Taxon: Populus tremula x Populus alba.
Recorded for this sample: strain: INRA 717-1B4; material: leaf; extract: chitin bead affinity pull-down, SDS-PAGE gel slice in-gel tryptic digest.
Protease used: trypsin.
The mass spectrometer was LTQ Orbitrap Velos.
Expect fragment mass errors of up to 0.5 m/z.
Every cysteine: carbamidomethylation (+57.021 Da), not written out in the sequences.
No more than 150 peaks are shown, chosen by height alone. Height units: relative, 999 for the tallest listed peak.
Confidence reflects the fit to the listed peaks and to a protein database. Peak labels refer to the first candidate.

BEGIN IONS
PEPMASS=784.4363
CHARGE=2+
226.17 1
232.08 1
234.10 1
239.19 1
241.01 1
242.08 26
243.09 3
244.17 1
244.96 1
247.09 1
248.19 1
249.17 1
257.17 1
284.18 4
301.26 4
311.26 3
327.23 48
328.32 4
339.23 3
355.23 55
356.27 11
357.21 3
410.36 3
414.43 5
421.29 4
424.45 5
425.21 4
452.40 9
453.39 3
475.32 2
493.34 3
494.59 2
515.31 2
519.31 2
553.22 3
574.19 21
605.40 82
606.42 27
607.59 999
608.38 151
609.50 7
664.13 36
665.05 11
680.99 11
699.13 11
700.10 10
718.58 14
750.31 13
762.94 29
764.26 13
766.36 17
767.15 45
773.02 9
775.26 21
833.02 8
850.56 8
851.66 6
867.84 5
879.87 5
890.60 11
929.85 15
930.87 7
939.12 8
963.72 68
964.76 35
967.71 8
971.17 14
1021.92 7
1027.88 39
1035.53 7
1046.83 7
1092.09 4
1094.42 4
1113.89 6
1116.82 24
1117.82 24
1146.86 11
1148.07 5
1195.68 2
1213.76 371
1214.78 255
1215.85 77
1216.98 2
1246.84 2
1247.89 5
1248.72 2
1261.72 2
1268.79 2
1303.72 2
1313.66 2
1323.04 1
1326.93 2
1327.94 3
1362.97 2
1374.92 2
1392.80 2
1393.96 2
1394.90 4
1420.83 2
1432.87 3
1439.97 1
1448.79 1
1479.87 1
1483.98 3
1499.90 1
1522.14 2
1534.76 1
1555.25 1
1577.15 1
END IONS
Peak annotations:
* 242.08 = b3+
* 327.23 = a4+
* 355.23 = b4+
* 356.27 = b4+ isotope
* 605.40 = y4+
* 606.42 = y4+ isotope
* 607.59 = y10++
* 664.13 = y11++
* 963.72 = b10+
* 964.76 = b10+ isotope
* 1116.82 = y9+
* 1213.76 = y10+
* 1214.78 = y10+ isotope
Peptide: AGLIPPETALPWFR
Confidence in the match: high
Modifications: none
Calculated mass: 1566.8558 Da
Mass error: +1.4 ppm
Matched intensity: 72%
Backbone bonds with an ion: 4 of 13
Order taken from the database: A1-L3, P6-L10, P11-R14